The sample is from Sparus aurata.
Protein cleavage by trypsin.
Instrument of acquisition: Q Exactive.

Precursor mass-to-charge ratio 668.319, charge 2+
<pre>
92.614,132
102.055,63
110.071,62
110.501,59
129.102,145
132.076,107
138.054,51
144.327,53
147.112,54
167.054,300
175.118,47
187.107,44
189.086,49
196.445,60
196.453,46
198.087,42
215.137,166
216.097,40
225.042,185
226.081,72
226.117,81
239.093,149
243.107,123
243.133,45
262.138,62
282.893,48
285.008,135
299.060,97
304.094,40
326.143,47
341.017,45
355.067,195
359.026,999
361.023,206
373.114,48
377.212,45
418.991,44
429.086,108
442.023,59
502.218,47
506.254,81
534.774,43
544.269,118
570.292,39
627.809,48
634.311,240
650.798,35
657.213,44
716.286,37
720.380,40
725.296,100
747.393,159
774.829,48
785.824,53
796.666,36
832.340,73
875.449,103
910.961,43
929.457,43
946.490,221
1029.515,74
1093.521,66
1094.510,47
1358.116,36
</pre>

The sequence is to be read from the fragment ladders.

The neutral mass of the precursor (m/z 668.319, 2+) is 1334.623 Da.

Series: y; read from: C-terminus; start: water plus a proton (19.018):
y1 175.118: +156.100 = R
y3 377.212: +202.094 = possibly A + M, or T + T
y4 506.254: +129.042 = E
y5 634.311: +128.057 = Q
y6 747.393: +113.082 = L/I
y7 875.449: +128.056 = Q
y8 946.490: +71.041 = A
y9 1093.521: +147.031 = M(+15.99)
The last y ion falls 242.11 short of MH+, which corresponds to possibly E + L/I, or N + Q

From these steps alone: <gap 242.11>M(ox)AQLQE<gap 202.094>R. L is written for L/I.

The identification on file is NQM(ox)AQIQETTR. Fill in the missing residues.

- NQ: calculated 242.102, observed 242.11
- TT: calculated 202.095, observed 202.094
Peptide mass: 1334.625 Da (calculated).

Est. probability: 0.99
Ions assigned:
634.311: y5
946.490: y8
747.393: y6
243.107: b2
875.449: y7
506.254: y4
226.081: b2-NH3
1093.521: y9
102.055: Imm-E
373.114: b3-NH3
175.118: y1
326.143: b3-CH4SO
377.212: y3
929.457: y8-NH3